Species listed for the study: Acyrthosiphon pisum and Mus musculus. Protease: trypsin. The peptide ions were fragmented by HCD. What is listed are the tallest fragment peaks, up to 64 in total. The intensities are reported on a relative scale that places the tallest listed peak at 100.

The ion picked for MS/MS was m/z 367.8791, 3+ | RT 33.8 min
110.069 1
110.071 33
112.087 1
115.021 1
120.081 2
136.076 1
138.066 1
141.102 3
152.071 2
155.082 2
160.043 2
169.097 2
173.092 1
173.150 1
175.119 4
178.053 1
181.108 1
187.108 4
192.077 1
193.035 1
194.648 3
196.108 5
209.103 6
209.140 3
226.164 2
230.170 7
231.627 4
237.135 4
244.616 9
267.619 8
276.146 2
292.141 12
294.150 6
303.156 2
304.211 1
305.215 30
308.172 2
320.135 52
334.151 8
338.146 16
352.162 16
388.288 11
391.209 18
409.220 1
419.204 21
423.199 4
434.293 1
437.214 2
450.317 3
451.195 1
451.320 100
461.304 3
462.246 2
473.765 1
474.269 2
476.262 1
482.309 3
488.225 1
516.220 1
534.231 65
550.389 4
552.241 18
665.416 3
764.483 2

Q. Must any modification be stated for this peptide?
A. The answer is yes: a TMTpro tag on K7.

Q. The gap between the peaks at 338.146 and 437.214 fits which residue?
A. Subtraction gives 99.068, which matches the residue mass of valine (V) (99.068).

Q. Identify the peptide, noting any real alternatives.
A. EAHVDVK(tmtpro)
Match confidence: probable

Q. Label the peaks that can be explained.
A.
y1 451.320
y1²⁺ 226.164
y2 550.389
y3 665.416
y4 764.483
b3 338.146
b4 437.214
b5 552.241
y1-NH3 434.293
b3-H2O 320.135
b4-H2O 419.204
b5-H2O 534.231
b5-H2O²⁺ 267.619
a2 173.092
a4 409.220
internal AH-CO 181.108
internal AH 209.103
internal HV-CO 209.140
internal HV 237.135
internal AHV 308.172
internal HVD 352.162
internal AHVD 423.199
Imm-H 110.071
whole tag 305.215

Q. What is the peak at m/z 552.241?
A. m/z 552.241: b5, the first 5 residues (EAHVD), charge 1+.